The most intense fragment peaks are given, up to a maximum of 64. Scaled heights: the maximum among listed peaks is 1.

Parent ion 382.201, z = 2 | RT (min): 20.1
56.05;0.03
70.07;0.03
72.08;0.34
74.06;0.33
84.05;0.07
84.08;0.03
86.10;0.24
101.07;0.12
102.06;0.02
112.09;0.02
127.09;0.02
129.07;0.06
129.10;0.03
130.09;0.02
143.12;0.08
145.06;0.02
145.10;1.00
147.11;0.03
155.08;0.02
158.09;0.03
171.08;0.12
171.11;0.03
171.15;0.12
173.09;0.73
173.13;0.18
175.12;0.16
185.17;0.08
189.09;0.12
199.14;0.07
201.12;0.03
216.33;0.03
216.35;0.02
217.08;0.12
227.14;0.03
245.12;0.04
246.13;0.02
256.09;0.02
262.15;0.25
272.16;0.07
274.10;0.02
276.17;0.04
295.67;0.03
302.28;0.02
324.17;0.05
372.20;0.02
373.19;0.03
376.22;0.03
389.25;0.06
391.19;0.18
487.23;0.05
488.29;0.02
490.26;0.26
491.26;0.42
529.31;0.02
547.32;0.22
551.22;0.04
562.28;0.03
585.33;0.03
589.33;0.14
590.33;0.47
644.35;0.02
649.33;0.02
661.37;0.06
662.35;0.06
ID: TDGTLTR
Probability: 99%
Other possibilities: none
Molecular formula: C30H54N10O13 | Cleavages seen: 6 of 6 | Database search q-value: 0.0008 | Protein match: KOW domain-containing protein (Esi_0144_0014, D7FKF8) | Measured neutral mass: 762.387 Da
Peaks accounted for: a1 at 74.06; imm(L/I) at 86.10; imm(R-17) at 112.09; y1-17 at 158.09; y1 at 175.12; a2 at 189.09; b2 at 217.08; b3-18 at 256.09; b3 at 274.10; y2 at 276.17; parent-18^2 at 373.19; y3 at 389.25; y5-18 at 529.31; y5 at 547.32; y6 at 662.35
Probably mixed in: TAVVESR [z=2] - b2 at 173.09; y2 at 262.15; b3 at 272.16; y3 at 391.19; y4 at 490.26; y5 at 589.33

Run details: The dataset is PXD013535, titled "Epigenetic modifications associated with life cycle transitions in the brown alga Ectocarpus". The biological source of the sample is Ectocarpus siliculosus. Sample conditions: strain: Ec32; material: histones from isolated nuclei; extract: acid-extracted histones, SDS-PAGE gel band, protease digest. Proteins were proteolysed with trypsin. The fragmentation method was HCD, and the measurements were made on Q Exactive HF-X.